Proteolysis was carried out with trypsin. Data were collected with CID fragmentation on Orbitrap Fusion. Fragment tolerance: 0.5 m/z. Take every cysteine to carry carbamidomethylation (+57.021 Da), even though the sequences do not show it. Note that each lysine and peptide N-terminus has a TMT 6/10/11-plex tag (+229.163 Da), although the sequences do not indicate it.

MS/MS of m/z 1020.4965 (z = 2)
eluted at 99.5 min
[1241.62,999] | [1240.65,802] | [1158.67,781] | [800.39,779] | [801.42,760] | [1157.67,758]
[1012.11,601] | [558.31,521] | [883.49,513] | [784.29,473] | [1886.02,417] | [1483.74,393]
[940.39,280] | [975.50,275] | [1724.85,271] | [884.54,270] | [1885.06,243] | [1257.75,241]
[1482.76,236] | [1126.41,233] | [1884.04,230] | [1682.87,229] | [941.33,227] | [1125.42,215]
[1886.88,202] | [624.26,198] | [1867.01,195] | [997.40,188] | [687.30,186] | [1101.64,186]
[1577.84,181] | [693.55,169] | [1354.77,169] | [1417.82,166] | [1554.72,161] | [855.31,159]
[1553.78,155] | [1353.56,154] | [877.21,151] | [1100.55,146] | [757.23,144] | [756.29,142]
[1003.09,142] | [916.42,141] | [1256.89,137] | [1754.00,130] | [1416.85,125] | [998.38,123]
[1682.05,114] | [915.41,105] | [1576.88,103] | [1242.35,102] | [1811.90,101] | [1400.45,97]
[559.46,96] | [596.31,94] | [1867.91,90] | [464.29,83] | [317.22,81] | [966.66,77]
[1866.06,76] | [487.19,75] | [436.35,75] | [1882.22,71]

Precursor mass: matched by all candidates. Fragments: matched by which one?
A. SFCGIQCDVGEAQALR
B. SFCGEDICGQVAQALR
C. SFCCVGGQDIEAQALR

It is C, SFCCVGGQDIEAQALR.

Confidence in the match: 99%
Fragment ions:
317.22: b1
436.35: a2
464.29: b2
487.19: y4
558.31: y5
559.46: y5 13C
596.31: a3
624.26: b3
687.30: y6
756.29: a4
784.29: b4
800.39: y7
855.31: a5
883.49: b5
884.54: b5 13C
915.41: y8
940.39: b6
997.40: b7
998.38: b7 13C
1100.55: y10
1125.42: b8
1157.67: y11
1240.65: b9
1353.56: b10
1416.85: y13
1482.76: b11
1553.78: b12
1554.72: b12 13C
1576.88: y14
1866.06: b15